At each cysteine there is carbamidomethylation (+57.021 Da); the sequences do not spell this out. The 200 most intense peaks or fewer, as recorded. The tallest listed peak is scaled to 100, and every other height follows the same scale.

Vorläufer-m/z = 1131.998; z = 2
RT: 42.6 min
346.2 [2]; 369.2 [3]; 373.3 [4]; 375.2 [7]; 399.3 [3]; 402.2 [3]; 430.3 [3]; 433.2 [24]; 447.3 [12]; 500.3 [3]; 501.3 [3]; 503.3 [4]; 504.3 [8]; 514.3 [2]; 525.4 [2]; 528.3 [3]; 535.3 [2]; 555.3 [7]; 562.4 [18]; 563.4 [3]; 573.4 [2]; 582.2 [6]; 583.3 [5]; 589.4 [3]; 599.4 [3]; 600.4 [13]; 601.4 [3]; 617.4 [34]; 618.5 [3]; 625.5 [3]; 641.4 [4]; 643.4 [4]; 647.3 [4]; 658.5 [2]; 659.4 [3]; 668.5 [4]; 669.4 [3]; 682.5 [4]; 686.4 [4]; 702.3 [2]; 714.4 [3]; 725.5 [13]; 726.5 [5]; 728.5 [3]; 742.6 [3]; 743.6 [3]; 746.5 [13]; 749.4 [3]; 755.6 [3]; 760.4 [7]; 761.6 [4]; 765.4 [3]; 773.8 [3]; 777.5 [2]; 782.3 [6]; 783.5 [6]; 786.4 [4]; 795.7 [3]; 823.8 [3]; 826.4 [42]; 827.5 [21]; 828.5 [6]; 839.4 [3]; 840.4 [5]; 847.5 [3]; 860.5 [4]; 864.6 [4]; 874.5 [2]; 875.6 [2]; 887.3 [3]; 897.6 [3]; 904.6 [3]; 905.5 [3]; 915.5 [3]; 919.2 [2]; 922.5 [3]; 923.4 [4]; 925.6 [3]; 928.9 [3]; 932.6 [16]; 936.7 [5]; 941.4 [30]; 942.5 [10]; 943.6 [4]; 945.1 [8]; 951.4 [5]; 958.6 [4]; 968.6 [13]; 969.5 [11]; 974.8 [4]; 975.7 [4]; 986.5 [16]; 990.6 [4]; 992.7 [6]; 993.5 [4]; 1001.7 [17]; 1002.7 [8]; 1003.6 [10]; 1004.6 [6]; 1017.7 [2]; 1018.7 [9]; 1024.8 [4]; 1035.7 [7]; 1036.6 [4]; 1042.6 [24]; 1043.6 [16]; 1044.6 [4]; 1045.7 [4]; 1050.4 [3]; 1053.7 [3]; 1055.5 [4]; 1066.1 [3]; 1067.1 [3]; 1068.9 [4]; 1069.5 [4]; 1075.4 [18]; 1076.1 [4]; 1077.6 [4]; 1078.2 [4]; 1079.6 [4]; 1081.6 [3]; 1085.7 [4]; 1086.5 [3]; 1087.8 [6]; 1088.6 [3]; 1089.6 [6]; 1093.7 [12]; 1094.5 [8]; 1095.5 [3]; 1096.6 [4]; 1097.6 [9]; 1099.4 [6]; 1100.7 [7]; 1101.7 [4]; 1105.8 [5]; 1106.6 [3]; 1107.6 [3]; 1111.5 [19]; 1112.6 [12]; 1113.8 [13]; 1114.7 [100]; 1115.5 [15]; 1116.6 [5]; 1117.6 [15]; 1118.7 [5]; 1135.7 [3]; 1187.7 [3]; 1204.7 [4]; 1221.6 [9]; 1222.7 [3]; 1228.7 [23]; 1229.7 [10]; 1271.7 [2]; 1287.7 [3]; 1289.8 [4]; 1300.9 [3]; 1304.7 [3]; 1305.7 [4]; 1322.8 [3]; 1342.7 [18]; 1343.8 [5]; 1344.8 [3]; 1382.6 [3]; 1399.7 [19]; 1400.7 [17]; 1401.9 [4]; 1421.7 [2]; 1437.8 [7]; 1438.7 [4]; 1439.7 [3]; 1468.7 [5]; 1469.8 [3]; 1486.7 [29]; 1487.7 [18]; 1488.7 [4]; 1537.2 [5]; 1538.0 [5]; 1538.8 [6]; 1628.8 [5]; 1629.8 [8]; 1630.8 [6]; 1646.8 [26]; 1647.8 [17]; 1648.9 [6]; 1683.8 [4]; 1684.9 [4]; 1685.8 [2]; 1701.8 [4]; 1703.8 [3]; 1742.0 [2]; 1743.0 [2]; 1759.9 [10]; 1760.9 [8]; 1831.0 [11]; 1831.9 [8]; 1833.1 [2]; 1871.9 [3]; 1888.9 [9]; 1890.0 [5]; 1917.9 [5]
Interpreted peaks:
826.4: y7
617.4: b5
941.4: y8
1486.7: y14
1646.8: y15
433.2: y4
1042.6: y9
1228.7: y11
827.5: y7 M+1
1111.5: y10-18
1399.7: y13
1487.7: y14 M+1
1075.4: y19^2
1342.7: y12
562.4: y5
1400.7: y13 M+1
1647.8: y15 M+1
1001.7: y18^2
1043.6: y9 M+1
1117.6: b10-17
725.5: y6
600.4: b5-17
1831.0: b16
1229.7: y11 M+1
1759.9: y16
942.5: y8 M+1
1221.6: b11
1888.9: y17
1760.9: y16 M+1
1831.9: b16 M+1
504.3: b4
760.4: b6-17
375.2: b3
1437.8: b13
1538.8: b14
1917.9: b17
1890.0: y17 M+1
726.5: y6 M+1
1343.8: y12 M+1
1468.7: y14-18
1118.7: b10-17 M+1
1305.7: b12-17
923.4: y8-18
1683.8: b15-18
761.6: b6-17 M+1
1701.8: b15
864.6: b7
1438.7: b13 M+1
599.4: b5-18
589.4: a5
601.4: b5-17 M+1
618.5: b5 M+1
563.4: y5 M+1
1222.7: b11 M+1
847.5: b7-17
1304.7: b12-18
1322.8: b12
749.4: a6
1871.9: y17-17
904.6: b8-17
777.5: b6
346.2: y3
Interpretation: NFIELCSGNVSTDTYESGNR
How sure: 0.99
Molecular formula: C93H143N27O37S | Monoisotopic mass: 2261.9859 Da | Explained intensity: 48% | Bond coverage: 16 of 19 | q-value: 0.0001 | Protein: Peptidyl-prolyl cis-trans isomerase (Tb11.01.1215, Q383Y4) | Species: Trypanosoma brucei | Precursor neutral mass: 2261.981 Da

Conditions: Source organism: Trypanosoma brucei brucei TREU927. Sample details: strain: TREU927; material: affinity-purified mitoribosomal small subunit assembly intermediate. The protease used was trypsin. Spectrometer: LTQ Orbitrap Elite. The fragment scans are low resolution (about ±0.5 m/z).